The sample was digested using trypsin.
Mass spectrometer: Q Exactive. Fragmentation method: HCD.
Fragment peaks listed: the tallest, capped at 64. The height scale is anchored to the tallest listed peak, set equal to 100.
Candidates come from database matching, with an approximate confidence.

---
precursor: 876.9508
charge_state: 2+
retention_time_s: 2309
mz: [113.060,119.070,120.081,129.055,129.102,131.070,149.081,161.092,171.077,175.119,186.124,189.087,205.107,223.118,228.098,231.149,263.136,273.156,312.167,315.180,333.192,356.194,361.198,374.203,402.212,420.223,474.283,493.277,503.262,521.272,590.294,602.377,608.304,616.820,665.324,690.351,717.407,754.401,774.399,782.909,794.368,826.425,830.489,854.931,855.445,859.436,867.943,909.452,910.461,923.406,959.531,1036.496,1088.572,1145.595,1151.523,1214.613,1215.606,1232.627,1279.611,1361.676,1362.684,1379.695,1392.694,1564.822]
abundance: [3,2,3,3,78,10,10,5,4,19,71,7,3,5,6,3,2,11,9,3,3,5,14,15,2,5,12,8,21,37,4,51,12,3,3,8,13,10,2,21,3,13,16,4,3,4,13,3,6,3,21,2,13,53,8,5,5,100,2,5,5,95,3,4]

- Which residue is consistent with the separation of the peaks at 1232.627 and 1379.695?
  Peak-to-peak difference 147.068; matches phenylalanine (F), residue mass 147.068.

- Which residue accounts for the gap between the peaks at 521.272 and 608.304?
  Difference 87.032, in line with serine (S) (residue mass 87.032).

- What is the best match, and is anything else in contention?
  TSGKFSGEELDKLWR
Chance of being right: 0.99

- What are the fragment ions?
  120.08,Imm-F
161.09,a2
171.08,b2-H2O
175.12,y1
186.12,internal-GK
189.09,b2
228.10,b3-H2O
273.16,internal-SGK
333.19,internal-GKF
356.19,b4-H2O
361.20,y2
374.20,b4
420.22,internal-SGKF
474.28,y3
493.28,a5
503.26,b5-H2O
521.27,b5
590.29,b6-H2O
602.38,y4
608.30,b6
616.82,y10++
665.32,b7
690.35,y11++
717.41,y5
754.40,y12++
774.40,y13-NH3++
782.91,y13++
794.37,b8
826.43,y14++
830.49,y6
867.94,parent-H2O++
923.41,b9
959.53,y7
1036.50,b10
1088.57,y8
1145.60,y9
1151.52,b11
1214.61,y10-H2O
1215.61,y10-NH3
1232.63,y10
1279.61,b12
1361.68,y11-H2O
1362.68,y11-H2O M+1
1379.70,y11
1392.69,b13
1564.82,y13

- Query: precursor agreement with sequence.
  +1.6 ppm, based on a calculated m/z of 876.9494.

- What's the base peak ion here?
  m/z 1232.627, ion y10, the last 10 residues (SGEELDKLWR), charge 1+.

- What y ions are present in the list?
  y1, y2, y3, y4, y5, y6, y7, y8, y9, y10, y11, y12, y13 and y14.